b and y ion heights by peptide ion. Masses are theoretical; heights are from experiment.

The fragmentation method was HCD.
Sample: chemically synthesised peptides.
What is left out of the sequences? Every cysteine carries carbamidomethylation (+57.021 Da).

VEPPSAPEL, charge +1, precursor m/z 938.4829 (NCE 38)
pico 710.372 intens. 0.95 "y7"
pico 613.319 intens. 0.22 "y6"
pico 581.293 intens. 0.10 "b6"
pico 429.234 intens. 0.15 "y4"
pico 423.224 intens. 0.02 "b4"
pico 358.197 intens. 1.00 "y3"
pico 326.171 intens. 0.03 "b3"
pico 261.145 intens. 0.07 "y2"
pico 229.118 intens. 0.14 "b2"

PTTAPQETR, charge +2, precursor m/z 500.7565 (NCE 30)
pico 903.453 intens. 0.54 "y8"
pico 802.405 intens. 0.93 "y7"
pico 701.358 intens. 0.34 "y6"
pico 630.321 intens. 1.00 "y5"
pico 533.268 intens. 0.05 "y4"
pico 405.209 intens. 0.01 "y3"
pico 371.193 intens. 0.10 "b4"
pico 351.182 intens. 0.03 "y6^2"
pico 315.664 intens. 0.16 "y5^2"
pico 300.155 intens. 0.11 "b3"
pico 276.167 intens. 0.16 "y2"
pico 199.108 intens. 0.28 "b2"
pico 175.119 intens. 0.06 "y1"

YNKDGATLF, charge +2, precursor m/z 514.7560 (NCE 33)
pico 865.441 intens. 0.07 "y8"
pico 863.426 intens. 0.07 "b8"
pico 750.342 intens. 0.25 "b7"
pico 649.294 intens. 0.09 "b6"
pico 578.257 intens. 0.02 "b5"
pico 521.235 intens. 0.08 "b4"
pico 432.217 intens. 0.02 "b8^2"
pico 406.208 intens. 0.03 "b3"
pico 375.674 intens. 0.01 "b7^2"
pico 279.170 intens. 0.16 "y2"
pico 278.114 intens. 0.07 "b2"
pico 261.121 intens. 0.01 "b4^2"
pico 166.086 intens. 1.00 "y1"